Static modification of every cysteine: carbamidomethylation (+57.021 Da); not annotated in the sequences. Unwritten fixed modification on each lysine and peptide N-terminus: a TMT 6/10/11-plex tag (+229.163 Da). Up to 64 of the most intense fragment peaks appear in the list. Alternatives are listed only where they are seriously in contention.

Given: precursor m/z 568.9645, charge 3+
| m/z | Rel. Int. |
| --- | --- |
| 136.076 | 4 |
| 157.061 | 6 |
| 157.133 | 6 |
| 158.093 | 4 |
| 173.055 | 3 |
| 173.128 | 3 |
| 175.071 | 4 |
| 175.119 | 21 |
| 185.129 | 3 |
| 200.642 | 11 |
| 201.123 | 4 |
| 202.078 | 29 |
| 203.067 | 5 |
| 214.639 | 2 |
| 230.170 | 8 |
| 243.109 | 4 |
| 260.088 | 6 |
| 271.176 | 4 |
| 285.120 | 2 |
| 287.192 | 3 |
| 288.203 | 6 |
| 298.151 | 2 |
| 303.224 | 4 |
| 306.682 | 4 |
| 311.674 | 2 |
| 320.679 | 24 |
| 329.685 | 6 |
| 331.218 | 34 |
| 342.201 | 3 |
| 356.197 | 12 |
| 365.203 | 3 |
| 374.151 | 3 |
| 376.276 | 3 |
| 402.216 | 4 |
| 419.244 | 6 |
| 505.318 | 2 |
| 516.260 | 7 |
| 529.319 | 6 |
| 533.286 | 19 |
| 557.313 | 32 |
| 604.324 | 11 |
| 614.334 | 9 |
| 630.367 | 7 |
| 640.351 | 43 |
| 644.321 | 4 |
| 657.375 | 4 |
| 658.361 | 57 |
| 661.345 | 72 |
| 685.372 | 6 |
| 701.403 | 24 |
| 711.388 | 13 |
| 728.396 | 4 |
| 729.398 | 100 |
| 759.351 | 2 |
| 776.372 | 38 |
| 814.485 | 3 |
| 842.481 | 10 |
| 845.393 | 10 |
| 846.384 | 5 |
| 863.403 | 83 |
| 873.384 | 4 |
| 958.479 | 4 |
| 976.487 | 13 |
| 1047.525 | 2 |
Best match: TPETALSDGANMLR, 0.99
PTMs: only the fixed ones; Formula: C68[13C]4H122N19[15N]O25S; Theoretical neutral mass: 1703.8715 Da; Share of listed intensity explained: 82%; Bond coverage: 12 of 13; Measured neutral mass: 1703.872 Da; Residues the ladder does not order: P2-E3
Explained peaks: y1 175.119, y2 288.203, y3 419.244, y4 533.286, y5 604.324, y6 661.345, y7 776.372, y8 863.403, y9 976.487, y10 1047.525, b1 331.218, b3 557.313, b4 658.361, b5 729.398, b6 842.481, y1-NH3 158.093, y2-NH3 271.176, y3-NH3 402.216, y4-NH3 516.260, y6-NH3 644.321, y7-NH3 759.351, y8-H2O 845.393, y8-NH3 846.384, y9-H2O 958.479, b4-H2O 640.351, b5-H2O 711.388, a1 303.224, a3 529.319, a4 630.367, a5 701.403, a6 814.485, AL-CO internal 157.133, DG internal 173.055, LS-CO internal 173.128, SD-CO internal 175.071, AL internal 185.129, LS internal 201.123, SD internal 203.067, GAN internal 243.109, SDG internal 260.088, GANM internal 374.151, whole tag 230.170

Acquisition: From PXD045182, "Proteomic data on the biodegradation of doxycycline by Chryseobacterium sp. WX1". Sample from Chryseobacterium sp. P567. Experimental condition: strain: WX1; material: cells; time: 24 h; medium: doxycycline degradation medium. Proteins were subjected to digestion with trypsin. The instrument was Orbitrap Exploris 480, and the fragmentation method was HCD.